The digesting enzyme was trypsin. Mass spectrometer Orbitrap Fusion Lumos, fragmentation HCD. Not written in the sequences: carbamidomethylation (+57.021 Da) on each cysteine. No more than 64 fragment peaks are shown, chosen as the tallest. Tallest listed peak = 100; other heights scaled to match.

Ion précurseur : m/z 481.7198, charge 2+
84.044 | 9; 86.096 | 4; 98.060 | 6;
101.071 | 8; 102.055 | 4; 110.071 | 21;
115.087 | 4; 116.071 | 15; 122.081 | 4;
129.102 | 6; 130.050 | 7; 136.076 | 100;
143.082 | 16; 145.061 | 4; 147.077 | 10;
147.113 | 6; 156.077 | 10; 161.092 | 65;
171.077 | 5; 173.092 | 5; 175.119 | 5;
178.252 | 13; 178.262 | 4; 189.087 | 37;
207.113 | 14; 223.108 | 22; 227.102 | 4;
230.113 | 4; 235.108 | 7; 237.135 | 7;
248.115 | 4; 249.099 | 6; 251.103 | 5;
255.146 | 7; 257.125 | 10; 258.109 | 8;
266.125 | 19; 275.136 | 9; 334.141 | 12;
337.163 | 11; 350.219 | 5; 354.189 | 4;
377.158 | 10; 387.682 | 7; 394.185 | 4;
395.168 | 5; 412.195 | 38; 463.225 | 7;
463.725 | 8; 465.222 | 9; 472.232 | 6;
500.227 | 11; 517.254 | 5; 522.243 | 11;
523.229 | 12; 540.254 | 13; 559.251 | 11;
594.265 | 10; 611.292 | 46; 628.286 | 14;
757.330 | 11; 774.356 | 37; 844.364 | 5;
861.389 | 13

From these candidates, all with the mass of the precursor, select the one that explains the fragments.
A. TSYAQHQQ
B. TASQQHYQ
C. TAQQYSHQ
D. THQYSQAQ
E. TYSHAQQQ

A; TSYAQHQQ.

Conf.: 99%
Fragment ions: 136.076 (imm(Y)), 161.092 (a2), 611.292 (y5), 412.195 (y3), 189.087 (b2), 774.356 (y6), 223.108 (int. SY-CO), 110.071 (imm(H)), 266.125 (int. QH), 207.113 (int. YA-CO), 540.254 (y4), 861.389 (y7), 334.141 (b3-H2O), 523.229 (y4-NH3), 522.243 (y4-H2O), 757.330 (y6-NH3), 337.163 (int. AQH), 500.227 (int. YAQH), 147.077 (y1), 257.125 (y2-H2O), 594.265 (y5-NH3), 465.222 (int. AQHQ), 275.136 (y2), 84.044 (imm(Q-NH3)), 258.109 (y2-NH3), 101.071 (imm(Q)), 235.108 (int. YA), 130.050 (y1-NH3), 387.682 (y6++), 171.077 (b2-H2O), 251.103 (int. SY), 844.364 (y7-NH3), 395.168 (y3-NH3), 394.185 (y3-H2O)